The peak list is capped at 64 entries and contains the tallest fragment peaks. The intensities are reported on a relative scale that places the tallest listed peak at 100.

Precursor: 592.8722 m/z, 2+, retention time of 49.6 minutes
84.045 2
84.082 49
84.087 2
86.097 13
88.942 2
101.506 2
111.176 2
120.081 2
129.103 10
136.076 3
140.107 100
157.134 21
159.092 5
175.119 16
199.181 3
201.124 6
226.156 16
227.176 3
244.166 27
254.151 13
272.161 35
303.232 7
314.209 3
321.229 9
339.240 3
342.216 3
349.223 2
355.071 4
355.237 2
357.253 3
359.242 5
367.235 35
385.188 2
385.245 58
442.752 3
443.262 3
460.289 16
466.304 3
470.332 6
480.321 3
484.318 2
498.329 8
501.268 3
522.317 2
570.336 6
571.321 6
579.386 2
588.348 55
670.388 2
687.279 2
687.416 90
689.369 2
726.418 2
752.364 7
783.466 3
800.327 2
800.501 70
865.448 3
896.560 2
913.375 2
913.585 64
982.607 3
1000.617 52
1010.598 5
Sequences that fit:
1. K(prop)SLLVQTK(prop)R: 90%
Modifications: propionylation on K1 and propionylation on K8; Molecular formula: C53H97N15O15; Mass error: +0.8 ppm; Intensity explained: 71%; Backbone bonds with an ion: 8 of 8; Source protein: Large ribosomal subunit protein uL3 (RPL3, P39023); Residues: 349-357; Species: Homo sapiens; Order not shown by the fragments: none
Assignments:
| m/z | ion |
|---|---|
| 84.05 | imm Q-NH3 |
| 86.10 | imm L/I |
| 157.13 | a1+ |
| 175.12 | y1+ |
| 199.18 | LL-CO internal |
| 201.12 | SL internal |
| 227.18 | LL internal |
| 244.17 | a2+ |
| 254.15 | b2-H2O+ |
| 272.16 | b2+ |
| 314.21 | SLL internal |
| 342.22 | y2-NH3+ |
| 357.25 | a3+ |
| 359.24 | y2+ |
| 367.24 | b3-H2O+ |
| 385.25 | b3+ |
| 443.26 | y3-NH3+ |
| 460.29 | y3+ |
| 470.33 | a4+ |
| 480.32 | b4-H2O+ |
| 498.33 | b4+ |
| 570.34 | y4-H2O+ |
| 571.32 | y4-NH3+ |
| 579.39 | b5-H2O+ |
| 588.35 | y4+ |
| 670.39 | y5-NH3+ |
| 687.42 | y5+ |
| 800.50 | y6+ |
| 896.56 | y7-NH3+ |
| 913.59 | y7+ |
| 982.61 | y8-H2O+ |
| 1000.62 | y8+ |

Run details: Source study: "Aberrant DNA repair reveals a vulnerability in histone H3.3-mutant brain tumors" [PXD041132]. Organism: Homo sapiens. Protease for the digest: trypsin. Fragmentation by HCD; spectra measured on Q Exactive HF.